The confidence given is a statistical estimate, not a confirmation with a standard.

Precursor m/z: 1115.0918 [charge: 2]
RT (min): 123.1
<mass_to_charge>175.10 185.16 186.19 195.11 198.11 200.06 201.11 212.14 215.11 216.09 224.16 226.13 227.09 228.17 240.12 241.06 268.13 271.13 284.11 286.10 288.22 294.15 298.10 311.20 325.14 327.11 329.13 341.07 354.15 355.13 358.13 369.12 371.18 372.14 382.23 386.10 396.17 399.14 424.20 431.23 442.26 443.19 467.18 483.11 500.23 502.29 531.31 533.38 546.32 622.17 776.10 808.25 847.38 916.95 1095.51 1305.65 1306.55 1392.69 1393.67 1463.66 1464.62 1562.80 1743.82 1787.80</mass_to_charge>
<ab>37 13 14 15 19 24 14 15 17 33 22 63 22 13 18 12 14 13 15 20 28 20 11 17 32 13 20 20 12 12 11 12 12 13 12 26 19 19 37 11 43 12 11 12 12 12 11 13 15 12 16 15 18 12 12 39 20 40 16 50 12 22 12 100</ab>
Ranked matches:
- AEKLPQVASPLTFATEEEIR	99%
PTMs: none
Calculated mass: 2228.1689 Da
Error: +0.1 ppm
Bond coverage: 12 of 19
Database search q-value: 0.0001
Protein's organism: Escherichia coli
Neutral mass: 2228.169 Da
Order not fixed by the main ion series: A1-E2, P5-Q6, P10-L11, T12-F13, A14-E16
Identified fragments: 1787.80 = y16+, 1463.66 = y13+, 442.26 = b4+, 1392.69 = y12+, 1305.65 = y11+, 175.10 = y1+, 424.20 = b4-H2O+, 288.22 = y2+, 1562.80 = y14+, 329.13 = b3+, 1306.55 = y11+ isotope, 399.14 = y3-H2O+, 847.38 = y7+, 311.20 = b3-H2O+, 1393.67 = y12+ isotope, 546.32 = y4+, 201.11 = b2+, 271.13 = y2-NH3+, 1095.51 = y9+, 443.19 = b4+ isotope, 1464.62 = y13+ isotope

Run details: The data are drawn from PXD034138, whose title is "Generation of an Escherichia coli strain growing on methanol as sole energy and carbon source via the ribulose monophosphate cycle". Organism of origin: Escherichia coli. Sample details: material: cells. The digest was prepared with trypsin. Tandem mass spectra were obtained on Orbitrap Fusion Lumos. Fragments were measured at unit resolution, so match them within 0.5 m/z.